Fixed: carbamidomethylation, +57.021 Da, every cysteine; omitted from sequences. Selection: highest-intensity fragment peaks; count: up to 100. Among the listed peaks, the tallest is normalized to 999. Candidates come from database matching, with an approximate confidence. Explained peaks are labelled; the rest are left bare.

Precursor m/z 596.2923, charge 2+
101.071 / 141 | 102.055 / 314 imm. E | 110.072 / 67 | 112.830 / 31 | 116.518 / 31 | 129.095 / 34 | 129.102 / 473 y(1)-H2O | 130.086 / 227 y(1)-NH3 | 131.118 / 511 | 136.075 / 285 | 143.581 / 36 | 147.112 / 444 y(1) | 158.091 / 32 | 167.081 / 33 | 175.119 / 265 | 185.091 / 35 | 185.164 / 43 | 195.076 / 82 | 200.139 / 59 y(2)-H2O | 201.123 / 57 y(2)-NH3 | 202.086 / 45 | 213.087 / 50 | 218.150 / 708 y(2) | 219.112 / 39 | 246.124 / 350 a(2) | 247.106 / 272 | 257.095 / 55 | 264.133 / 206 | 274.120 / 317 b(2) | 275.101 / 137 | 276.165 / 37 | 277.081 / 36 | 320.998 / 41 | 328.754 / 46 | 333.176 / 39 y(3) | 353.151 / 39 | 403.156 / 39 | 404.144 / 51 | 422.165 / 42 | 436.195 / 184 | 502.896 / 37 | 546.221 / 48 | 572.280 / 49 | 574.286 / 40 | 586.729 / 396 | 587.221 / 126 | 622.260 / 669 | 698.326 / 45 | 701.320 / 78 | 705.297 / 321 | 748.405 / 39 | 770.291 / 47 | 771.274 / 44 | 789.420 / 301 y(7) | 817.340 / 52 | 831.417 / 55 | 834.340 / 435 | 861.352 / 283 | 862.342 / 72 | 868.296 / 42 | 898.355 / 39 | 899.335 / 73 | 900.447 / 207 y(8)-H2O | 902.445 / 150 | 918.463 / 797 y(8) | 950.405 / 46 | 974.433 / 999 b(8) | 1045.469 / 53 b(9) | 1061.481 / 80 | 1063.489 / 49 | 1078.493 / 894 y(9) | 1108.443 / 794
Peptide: LCESNRVDAK (0.99)
Formula: C47H82N16O18S | Monoisotopic mass: 1190.5714 Da | Intensity explained: 47% | Cleavages seen: 6 of 9 | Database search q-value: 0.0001 | Protein: Signal recognition particle subunit SRP68 (SRP68, Q9UHB9) | Protein's organism: Homo sapiens | Precursor neutral mass: 1190.570 Da | Residues the ladder does not order: S4-V7

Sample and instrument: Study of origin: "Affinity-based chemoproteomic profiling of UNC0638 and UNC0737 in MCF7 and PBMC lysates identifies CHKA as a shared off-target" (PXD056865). The sample is from Homo sapiens. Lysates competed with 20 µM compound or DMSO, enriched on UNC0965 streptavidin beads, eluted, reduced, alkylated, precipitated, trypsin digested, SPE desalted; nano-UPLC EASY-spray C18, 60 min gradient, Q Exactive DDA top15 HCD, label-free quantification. Experimental condition: strain: peripheral blood mononuclear cells; material: whole cell lysate; extract: affinity pull-down on immobilised UNC0965 (biotinylated UNC0638). The protein sample was treated with trypsin for digestion. The spectra were recorded on Q Exactive. Fragment m/z values are singly charged equivalents where a charge could be assigned, and as recorded otherwise.